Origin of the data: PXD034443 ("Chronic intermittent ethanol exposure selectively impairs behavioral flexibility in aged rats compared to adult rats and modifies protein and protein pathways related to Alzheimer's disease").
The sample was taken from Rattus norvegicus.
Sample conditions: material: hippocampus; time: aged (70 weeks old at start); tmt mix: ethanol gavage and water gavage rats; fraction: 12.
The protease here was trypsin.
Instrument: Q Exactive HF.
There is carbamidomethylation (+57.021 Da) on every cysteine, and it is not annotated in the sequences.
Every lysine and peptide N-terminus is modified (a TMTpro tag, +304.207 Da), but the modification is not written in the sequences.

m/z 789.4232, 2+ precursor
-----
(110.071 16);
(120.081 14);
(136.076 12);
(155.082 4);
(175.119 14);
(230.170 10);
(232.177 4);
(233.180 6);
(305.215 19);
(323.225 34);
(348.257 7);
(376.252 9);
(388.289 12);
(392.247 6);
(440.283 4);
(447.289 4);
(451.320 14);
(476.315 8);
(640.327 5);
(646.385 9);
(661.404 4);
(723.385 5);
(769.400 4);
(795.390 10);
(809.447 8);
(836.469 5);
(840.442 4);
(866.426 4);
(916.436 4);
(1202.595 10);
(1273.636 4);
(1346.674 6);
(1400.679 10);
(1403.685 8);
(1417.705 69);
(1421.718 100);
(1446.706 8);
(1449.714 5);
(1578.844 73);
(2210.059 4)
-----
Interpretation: AAAQYYLGNFR
Assignment confidence: 0.99
Monoisotopic mass: 1576.8323 Da; Error: -0.3 ppm; Share of listed intensity explained: 20%; Cleavages seen: 5 of 10; Order not shown by the fragments: A3-Q4, Y6-F10
Fragment assignments:
-----
(110.071 16) ?;
(120.081 14) imm F;
(136.076 12) imm Y;
(155.082 4) ?;
(175.119 14) y1;
(230.170 10) ?;
(232.177 4) ?;
(233.180 6) ?;
(305.215 19) tag ion;
(323.225 34) ?;
(348.257 7) a1;
(376.252 9) b1;
(388.289 12) ?;
(392.247 6) ?;
(440.283 4) ?;
(447.289 4) b2;
(451.320 14) ?;
(476.315 8) ?;
(640.327 5) ?;
(646.385 9) b4;
(661.404 4) ?;
(723.385 5) ?;
(769.400 4) y6;
(795.390 10) ?;
(809.447 8) b5;
(836.469 5) ?;
(840.442 4) ?;
(866.426 4) ?;
(916.436 4) ?;
(1202.595 10) y10;
(1273.636 4) ?;
(1346.674 6) ?;
(1400.679 10) ?;
(1403.685 8) ?;
(1417.705 69) ?;
(1421.718 100) ?;
(1446.706 8) ?;
(1449.714 5) ?;
(1578.844 73) ?;
(2210.059 4) ?
-----